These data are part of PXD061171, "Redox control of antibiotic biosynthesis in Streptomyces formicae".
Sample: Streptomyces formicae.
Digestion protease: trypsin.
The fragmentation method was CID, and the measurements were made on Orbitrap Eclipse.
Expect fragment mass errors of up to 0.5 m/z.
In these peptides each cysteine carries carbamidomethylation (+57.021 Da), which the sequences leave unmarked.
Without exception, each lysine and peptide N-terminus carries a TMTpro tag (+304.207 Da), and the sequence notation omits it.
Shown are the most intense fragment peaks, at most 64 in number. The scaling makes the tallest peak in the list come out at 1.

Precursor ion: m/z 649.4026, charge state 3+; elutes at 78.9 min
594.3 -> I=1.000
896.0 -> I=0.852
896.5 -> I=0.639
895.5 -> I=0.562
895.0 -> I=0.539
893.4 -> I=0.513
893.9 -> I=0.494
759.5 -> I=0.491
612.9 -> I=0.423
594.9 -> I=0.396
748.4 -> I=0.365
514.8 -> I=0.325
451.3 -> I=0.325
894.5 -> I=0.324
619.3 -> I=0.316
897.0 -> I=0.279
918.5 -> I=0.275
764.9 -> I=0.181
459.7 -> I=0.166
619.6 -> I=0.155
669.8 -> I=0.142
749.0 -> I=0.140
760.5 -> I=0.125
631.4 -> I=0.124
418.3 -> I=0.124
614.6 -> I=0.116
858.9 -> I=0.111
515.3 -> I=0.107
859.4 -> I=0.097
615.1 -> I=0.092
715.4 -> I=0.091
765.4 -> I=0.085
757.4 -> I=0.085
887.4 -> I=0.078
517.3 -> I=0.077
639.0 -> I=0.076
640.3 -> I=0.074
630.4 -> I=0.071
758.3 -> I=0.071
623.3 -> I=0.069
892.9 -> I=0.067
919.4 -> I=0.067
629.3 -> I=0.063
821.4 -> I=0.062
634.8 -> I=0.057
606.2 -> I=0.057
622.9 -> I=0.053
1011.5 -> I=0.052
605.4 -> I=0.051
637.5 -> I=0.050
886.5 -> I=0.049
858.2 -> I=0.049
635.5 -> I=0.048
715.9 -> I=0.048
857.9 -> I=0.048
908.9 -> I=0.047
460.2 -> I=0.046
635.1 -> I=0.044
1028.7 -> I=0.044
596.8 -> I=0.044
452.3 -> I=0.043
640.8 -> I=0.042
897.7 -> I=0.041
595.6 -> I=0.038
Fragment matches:
ion	m/z
y1 +K	451.3
y5	821.4
y6 +P	918.5
y6²⁺	459.7
y8²⁺ +LR	594.3
y10²⁺ +LE	715.4
y11²⁺ +V	764.9
b1 +L	418.3
b2 +V	517.3
b3 +L	630.4
b4 +E	759.5
b6 +LR	1028.7
b6²⁺	514.8
b11²⁺	748.4
b9-H2O²⁺	631.4
y1 13C	452.3
b4 13C	760.5
y6 13C	919.4
Call: LVLELRPPGTDK [99%]
Calculated monoisotopic mass: 1945.1857 Da; Precursor mass error: +0.1 ppm; Intensity explained: 34%; Source protein: Trehalose 6-phosphate phosphatase (KY5_3677c, A0A291QB58); Position in protein: 195-206; Protein's organism: Streptomyces formicae; Observed mass: 1945.186 Da; Order not shown by the fragments: L5-R6, P8-D11